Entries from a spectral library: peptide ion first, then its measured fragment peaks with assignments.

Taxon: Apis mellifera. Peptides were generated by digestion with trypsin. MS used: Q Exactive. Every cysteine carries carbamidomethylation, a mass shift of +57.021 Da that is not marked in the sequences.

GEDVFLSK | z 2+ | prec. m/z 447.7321
1. [159.076]=100 a2
2. [234.145]=98 y2
3. [141.066]=98
4. [708.393]=93 y6
5. [120.081]=74 imm F
6. [362.170]=71 int. DVF
7. [272.171]=70
8. [494.297]=67 y4
9. [187.072]=57 b2
10. [361.026]=54
11. [347.228]=48 y3
12. [129.102]=45 y1-H2O
13. [215.102]=40 int. DV
14. [343.015]=39
15. [175.119]=34
16. [147.113]=32 y1
17. [187.107]=30 int. DV-CO
18. [593.362]=26 y5
19. [431.259]=26
20. [124.040]=26
21. [201.123]=25 int. LS
22. [722.378]=22
23. [130.086]=22 y1-NH3
24. [233.164]=16 int. FL-CO
25. [317.150]=16
26. [136.076]=15
27. [149.045]=15
28. [261.160]=13 int. FL
29. [143.118]=13
30. [247.144]=12 int. VF
31. [229.118]=12
32. [359.028]=11
33. [636.347]=10
34. [475.252]=9 int. DVFL
35. [683.032]=9
36. [721.429]=8
37. [326.984]=8
38. [284.087]=8 b3-H2O
39. [301.076]=8
40. [219.149]=7 int. VF-CO
41. [142.050]=7
42. [199.180]=7
43. [227.066]=7
44. [394.307]=6
45. [170.045]=6
46. [506.308]=6
47. [348.190]=5 int. FLS
48. [690.376]=5 y6-H2O
49. [158.092]=4
50. [664.346]=4
51. [393.250]=4
52. [341.018]=3
53. [329.220]=3 y3-H2O
54. [215.138]=3
55. [344.994]=3
56. [708.260]=3
57. [199.107]=3
58. [173.129]=3 int. LS-CO
59. [476.286]=3 y4-H2O
60. [145.097]=3
61. [207.113]=3
62. [666.328]=3
63. [355.163]=3
64. [198.123]=3
Match confidence: 99%